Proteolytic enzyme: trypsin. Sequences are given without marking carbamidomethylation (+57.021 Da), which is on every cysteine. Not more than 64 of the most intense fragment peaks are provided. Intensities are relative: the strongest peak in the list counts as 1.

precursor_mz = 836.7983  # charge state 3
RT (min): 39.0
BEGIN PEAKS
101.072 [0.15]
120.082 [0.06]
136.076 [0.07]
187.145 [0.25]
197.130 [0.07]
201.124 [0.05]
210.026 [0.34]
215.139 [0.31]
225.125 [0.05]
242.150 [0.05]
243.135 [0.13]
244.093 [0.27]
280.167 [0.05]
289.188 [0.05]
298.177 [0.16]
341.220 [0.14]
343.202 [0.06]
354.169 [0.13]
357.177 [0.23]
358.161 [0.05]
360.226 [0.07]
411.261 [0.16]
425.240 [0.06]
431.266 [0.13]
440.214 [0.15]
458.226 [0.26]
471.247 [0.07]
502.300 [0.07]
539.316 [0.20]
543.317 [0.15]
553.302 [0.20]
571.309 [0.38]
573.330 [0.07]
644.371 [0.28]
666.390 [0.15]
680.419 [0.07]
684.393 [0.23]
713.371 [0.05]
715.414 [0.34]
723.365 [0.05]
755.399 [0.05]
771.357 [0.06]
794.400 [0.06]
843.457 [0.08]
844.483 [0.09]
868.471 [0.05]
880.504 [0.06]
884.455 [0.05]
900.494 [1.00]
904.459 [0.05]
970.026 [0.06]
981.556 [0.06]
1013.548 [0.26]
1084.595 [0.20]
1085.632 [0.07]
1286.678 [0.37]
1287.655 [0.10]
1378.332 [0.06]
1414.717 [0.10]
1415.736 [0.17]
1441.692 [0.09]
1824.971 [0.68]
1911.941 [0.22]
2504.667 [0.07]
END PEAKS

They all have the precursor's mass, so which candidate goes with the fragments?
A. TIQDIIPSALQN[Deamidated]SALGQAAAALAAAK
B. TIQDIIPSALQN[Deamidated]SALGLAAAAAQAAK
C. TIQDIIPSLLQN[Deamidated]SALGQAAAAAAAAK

C - TIQDIIPSLLQN[Deamidated]SALGQAAAAAAAAK.

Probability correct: 0.90
Next best: TIQDIIPSLLQNSALGQAAAAAAAAK via the M+1 peak [0.05]
Peak labels for the leading candidate: y3 at 289.188, y4 at 360.226, y5 at 431.266, y6 at 502.300, y7 at 573.330, y8 at 644.371, y9 at 715.414, y10 at 843.457, y11 at 900.494, y13 at 1084.595, y15 at 1286.678, y16 at 1414.717, y20 at 1824.971, b2 at 215.139, b3 at 343.202, b4 at 458.226, b5 at 571.309, b6 at 684.393, b8 at 868.471, b9 at 981.556, y2-NH3 at 201.124, y6-NH3 2+ at 243.135, y17-H2O 2+ at 755.399, b2-H2O at 197.130, b4-H2O at 440.214, b5-H2O at 553.302, b6-H2O at 666.390, a2 at 187.145, a5 at 543.317, IQ internal at 242.150, QD internal at 244.093, IPS-H2O internal at 280.167, IPS internal at 298.177, IQD internal at 357.177, IIPS internal at 411.261, PSLLQ internal at 539.316, imm(Q) at 101.072